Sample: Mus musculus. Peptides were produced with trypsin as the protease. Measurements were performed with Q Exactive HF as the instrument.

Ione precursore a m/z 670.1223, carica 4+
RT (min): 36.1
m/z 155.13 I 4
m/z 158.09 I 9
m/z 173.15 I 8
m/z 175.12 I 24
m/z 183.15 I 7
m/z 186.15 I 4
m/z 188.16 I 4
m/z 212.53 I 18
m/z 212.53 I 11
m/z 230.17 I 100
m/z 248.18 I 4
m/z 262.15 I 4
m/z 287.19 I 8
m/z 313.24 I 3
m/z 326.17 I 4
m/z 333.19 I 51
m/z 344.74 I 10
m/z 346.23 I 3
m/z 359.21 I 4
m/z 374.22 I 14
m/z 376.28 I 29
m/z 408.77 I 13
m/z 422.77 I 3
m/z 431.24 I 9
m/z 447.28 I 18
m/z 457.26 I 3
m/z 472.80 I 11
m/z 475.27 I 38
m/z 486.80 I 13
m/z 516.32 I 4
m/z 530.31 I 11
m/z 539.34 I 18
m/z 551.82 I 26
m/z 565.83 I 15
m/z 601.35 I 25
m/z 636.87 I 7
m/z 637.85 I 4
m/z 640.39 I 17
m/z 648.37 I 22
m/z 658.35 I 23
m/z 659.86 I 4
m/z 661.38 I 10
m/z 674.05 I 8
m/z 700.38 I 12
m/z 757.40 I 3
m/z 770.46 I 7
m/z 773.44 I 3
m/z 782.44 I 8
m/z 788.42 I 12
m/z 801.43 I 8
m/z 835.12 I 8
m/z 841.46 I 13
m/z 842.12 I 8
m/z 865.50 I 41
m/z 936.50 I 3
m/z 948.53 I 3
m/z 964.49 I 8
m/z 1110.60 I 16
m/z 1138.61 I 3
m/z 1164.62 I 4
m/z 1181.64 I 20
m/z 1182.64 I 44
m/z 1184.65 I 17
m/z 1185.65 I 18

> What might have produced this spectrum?
#1 (tmt)-EK(tmt)QQSAAASTDSK(tmt)PIDASR (confident)

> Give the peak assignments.
y(1)-NH3 at 158.09; y(1) at 175.12; tag ion at 230.17; y(2) at 262.15; internal PID at 326.17; y(3) at 333.19; b(1) at 359.21; b(3)^2+ at 422.77; b(4)^2+ at 486.80; b(5)^2+ at 530.31; y(8)^2+ at 551.82; b(6)^2+ at 565.83; b(7)^2+ at 601.35; b(8)^2+ at 636.87; y(6) at 658.35; y(10)^2+ at 659.86; b(13)^3+ at 674.05; b(16)^3+ at 782.44; b(11)^2+ at 788.42

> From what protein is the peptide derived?
Aminoacyl tRNA synthase complex-interacting multifunctional protein 1 (Aimp1, P31230), residues 134 to 152.

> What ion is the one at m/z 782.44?
The peak at m/z 782.44 is b(16)^3+: the first 16 residues (EKQQSAAASTDSKPID), charge 3+.